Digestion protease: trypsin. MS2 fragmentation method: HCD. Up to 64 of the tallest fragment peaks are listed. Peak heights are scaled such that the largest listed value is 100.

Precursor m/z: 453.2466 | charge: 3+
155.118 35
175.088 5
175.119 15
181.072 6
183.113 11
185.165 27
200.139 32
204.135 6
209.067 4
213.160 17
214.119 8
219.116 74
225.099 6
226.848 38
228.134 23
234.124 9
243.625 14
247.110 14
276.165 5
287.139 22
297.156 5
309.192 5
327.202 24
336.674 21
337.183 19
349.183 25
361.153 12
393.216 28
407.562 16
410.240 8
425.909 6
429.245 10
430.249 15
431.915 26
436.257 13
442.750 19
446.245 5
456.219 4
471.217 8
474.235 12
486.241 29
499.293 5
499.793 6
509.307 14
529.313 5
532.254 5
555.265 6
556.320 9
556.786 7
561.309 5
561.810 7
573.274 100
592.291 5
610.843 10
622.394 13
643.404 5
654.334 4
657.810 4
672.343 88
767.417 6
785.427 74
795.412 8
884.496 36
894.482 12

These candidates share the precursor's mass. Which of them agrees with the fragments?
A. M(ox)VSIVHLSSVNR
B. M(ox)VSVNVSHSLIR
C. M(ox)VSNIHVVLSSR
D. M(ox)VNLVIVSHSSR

The peptide is M(ox)VNLVIVSHSSR (D). Matched b and y ions by option: 3 for A, 3 for B, 4 for C and 17 for D.

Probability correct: 99%
Peak identities:
* 175.12 = y1
* 183.11 = b2-CH4SO
* 185.17 = internal LV-CO
* 200.14 = internal NL-CO
* 213.16 = internal LV
* 214.12 = internal VN
* 219.12 = a2
* 225.10 = internal SH
* 228.13 = internal NL
* 243.63 = y4++
* 247.11 = b2
* 287.14 = y5++
* 297.16 = b3-CH4SO
* 327.20 = internal VNL
* 336.67 = y6++
* 349.18 = y3
* 361.15 = b3
* 393.22 = y7++
* 410.24 = b4-CH4SO
* 431.92 = precursor-CH4SO+++
* 442.75 = y8++
* 446.25 = a4
* 474.24 = b4
* 486.24 = y4
* 499.29 = y9++
* 499.79 = y9++ iso1
* 509.31 = b5-CH4SO
* 555.27 = y5-H2O
* 556.32 = y10++
* 573.27 = y5
* 622.39 = b6-CH4SO
* 654.33 = y6-H2O
* 672.34 = y6
* 767.42 = y7-H2O
* 785.43 = y7
* 884.50 = y8